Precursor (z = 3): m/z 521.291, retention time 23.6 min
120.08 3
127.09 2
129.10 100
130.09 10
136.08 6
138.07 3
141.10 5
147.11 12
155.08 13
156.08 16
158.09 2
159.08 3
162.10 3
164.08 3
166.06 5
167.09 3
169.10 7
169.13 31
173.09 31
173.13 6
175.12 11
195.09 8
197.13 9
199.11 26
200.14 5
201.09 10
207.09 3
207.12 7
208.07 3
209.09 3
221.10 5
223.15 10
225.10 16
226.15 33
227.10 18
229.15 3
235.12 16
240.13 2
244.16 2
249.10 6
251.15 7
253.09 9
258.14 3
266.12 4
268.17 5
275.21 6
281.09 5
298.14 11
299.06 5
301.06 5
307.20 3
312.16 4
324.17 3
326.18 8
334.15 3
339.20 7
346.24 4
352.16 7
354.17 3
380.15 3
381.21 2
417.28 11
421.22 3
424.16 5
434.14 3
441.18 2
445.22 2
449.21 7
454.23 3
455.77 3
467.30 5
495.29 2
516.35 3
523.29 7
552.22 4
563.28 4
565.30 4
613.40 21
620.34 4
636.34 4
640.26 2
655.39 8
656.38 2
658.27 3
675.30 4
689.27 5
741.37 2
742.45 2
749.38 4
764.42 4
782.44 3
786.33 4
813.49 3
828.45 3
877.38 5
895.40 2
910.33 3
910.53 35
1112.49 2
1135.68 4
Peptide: AEPEPKPAEPVAAKK
Certainty: 99%
Modifications: none
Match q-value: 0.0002
Measured neutral mass: 1560.851 Da
Matched peaks: y1-H2O (129.10); y1-NH3 (130.09); y1 (147.11); a2 (173.09); b2 (201.09); internal PVA (268.17); y2 (275.21); b3 (298.14); y6++ (307.20); internal PVAA (339.20); y3 (346.24); y4 (417.28); y9++ (455.77); internal PVAAK (467.30); y5 (516.35); internal PKPAE (523.29); internal PAEPVA (565.30); y6 (613.40); internal PEPKPA (620.34); y7 (742.45); b7 (749.38); y8 (813.49); y9 (910.53); y11 (1135.68)

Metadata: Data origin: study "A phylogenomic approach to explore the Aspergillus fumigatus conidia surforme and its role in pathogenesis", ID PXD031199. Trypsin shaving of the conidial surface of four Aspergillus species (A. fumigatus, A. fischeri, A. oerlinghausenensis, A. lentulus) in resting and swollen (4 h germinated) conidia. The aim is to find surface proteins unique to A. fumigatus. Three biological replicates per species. Sample details: material: conidial surface peptides (trypsin shaving); medium: potato dextrose agar. The proteins were cleaved with trypsin. The instrument was Q Exactive HF.